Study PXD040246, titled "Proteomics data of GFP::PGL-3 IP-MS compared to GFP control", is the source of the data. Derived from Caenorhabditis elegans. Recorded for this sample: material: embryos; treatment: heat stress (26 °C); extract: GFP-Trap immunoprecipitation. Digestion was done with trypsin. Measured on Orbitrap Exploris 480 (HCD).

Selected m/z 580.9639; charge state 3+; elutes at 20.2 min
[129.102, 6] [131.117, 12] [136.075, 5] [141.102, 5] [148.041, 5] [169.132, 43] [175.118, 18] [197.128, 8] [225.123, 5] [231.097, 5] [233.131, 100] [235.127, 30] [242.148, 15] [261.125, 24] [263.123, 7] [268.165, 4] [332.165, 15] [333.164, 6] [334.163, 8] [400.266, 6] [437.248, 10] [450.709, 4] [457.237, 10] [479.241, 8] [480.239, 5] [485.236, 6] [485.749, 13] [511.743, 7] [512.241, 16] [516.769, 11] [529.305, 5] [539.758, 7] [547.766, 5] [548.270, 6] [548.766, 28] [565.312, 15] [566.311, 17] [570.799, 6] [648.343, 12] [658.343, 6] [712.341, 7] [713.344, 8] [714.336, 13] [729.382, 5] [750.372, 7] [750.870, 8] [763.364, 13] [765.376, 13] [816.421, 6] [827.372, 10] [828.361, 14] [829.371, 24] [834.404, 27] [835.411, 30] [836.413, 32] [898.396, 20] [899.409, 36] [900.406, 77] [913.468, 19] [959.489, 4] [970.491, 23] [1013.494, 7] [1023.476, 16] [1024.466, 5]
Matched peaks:
  175.12 y1
  400.27 y3
  529.31 y4
  658.34 y5
  729.38 y6
  816.42 y7
  913.47 y8
  457.24 y8++
  970.49 y9
  485.75 y9++
  570.80 y11++
  750.37 y14++
  242.15 b2
  225.12 b2-NH3
  750.87 y14++ isotope
Best hit: LQTEEGLGPSAEEPKR (0.99)
Elemental formula: C73H121N21O28
Mass error: +0.5 ppm
Share of listed intensity explained: 16%
Bonds covered: 10 of 15
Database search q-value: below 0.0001
Source protein: Suppressor of zyg-1 protein 20 (szy-20, G5EGU9)
Location: 58-73
Organism: Caenorhabditis elegans
Neutral mass: 1739.870 Da